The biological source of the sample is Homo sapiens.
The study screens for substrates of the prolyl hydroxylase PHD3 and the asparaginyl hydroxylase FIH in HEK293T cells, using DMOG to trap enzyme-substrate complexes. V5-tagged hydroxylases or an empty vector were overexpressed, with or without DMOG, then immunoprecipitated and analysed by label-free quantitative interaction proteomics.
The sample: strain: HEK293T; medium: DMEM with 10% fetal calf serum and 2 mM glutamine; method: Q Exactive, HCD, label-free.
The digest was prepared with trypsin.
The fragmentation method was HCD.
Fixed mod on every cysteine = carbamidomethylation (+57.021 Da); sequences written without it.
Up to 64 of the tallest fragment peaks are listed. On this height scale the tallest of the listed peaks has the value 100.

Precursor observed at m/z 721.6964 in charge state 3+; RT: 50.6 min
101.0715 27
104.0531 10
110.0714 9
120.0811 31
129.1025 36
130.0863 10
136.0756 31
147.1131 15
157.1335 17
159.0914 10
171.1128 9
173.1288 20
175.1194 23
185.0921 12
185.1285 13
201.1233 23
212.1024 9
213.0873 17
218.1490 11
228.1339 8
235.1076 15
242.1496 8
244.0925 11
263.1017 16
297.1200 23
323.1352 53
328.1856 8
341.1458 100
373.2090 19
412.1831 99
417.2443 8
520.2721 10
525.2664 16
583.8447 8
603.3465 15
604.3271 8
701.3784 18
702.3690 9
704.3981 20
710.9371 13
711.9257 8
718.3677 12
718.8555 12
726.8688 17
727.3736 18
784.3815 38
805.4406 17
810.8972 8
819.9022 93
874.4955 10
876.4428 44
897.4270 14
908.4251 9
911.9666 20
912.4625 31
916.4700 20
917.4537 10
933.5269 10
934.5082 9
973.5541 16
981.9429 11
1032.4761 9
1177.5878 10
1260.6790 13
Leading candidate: [Gln->pyro-Glu]-QTQALADQFEDKTTSVLER, probability 90%
Modifications: cyclisation to pyroglutamate on the N-terminus
Molecular formula: C92H147N25O35
Theoretical neutral mass: 2162.0491 Da
Mass error: +8.4 ppm
Intensity explained: 60%
Bond coverage: 12 of 18
From protein: Tetratricopeptide repeat protein 27 (TTC27, Q6P3X3)
Location: 409-427
Species: Homo sapiens
Precursor neutral mass: 2162.067 Da
Labelled peaks: imm Q = 101.0715, imm F = 120.0811, int(AL-CO) = 157.1335, y1 = 175.1194, a2 = 185.0921, int(AL) = 185.1285, b2 = 213.0873, int(DQ) = 244.0925, b3-H2O = 323.1352, b3 = 341.1458, b4 = 412.1831, y3 = 417.2443, b5 = 525.2664, y5 = 603.3465, y6 = 704.3981, y12++ = 726.8688, y12++ isotope = 727.3736, y13++ = 784.3815, y7 = 805.4406, y14-H2O++ = 810.8972, y14++ = 819.9022, y15++ = 876.4428, y16++ = 911.9666, y16++ isotope = 912.4625, y8 = 933.5269